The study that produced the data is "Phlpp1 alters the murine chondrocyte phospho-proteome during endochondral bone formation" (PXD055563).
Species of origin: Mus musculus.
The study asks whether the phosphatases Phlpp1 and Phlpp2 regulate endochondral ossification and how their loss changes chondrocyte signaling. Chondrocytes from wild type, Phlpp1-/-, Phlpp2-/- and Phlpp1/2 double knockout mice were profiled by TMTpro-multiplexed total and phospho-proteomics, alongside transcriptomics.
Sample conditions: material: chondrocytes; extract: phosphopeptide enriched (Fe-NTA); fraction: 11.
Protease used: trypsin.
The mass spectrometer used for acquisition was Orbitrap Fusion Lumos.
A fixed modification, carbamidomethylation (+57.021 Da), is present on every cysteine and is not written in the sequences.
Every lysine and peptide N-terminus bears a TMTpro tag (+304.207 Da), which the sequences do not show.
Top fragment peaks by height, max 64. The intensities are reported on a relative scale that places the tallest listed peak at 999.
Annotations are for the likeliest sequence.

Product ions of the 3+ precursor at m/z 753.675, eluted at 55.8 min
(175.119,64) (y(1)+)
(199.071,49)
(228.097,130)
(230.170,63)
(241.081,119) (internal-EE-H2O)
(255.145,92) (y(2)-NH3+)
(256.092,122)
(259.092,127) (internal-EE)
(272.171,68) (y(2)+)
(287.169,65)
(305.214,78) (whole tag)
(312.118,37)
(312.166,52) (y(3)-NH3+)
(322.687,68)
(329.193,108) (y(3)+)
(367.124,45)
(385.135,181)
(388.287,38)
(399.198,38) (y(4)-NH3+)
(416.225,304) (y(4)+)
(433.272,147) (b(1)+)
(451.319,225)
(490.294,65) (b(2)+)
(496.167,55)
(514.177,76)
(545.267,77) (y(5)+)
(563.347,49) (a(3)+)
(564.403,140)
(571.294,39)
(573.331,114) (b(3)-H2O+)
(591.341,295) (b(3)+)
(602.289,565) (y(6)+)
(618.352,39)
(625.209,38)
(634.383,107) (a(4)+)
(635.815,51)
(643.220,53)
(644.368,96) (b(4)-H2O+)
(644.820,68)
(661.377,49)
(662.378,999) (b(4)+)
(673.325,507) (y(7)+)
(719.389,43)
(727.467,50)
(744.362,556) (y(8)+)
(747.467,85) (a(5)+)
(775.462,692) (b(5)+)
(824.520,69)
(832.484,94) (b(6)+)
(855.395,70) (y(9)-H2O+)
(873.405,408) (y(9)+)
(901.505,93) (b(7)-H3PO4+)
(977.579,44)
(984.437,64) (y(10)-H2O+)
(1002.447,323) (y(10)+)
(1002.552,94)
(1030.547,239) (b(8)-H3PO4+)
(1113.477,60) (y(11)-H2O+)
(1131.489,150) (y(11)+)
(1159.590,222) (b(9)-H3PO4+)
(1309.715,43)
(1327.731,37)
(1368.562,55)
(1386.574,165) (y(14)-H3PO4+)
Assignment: QGTAIGS[+79.9663]EEEEAAGESGPR
Reliability: 99%
Also possible: -
Modifications: phosphorylation on S7
Chemical formula: C82[13C]7H145N24[15N]2O40P
Theoretical neutral mass: 2258.0025 Da
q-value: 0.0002
Organism: Mus musculus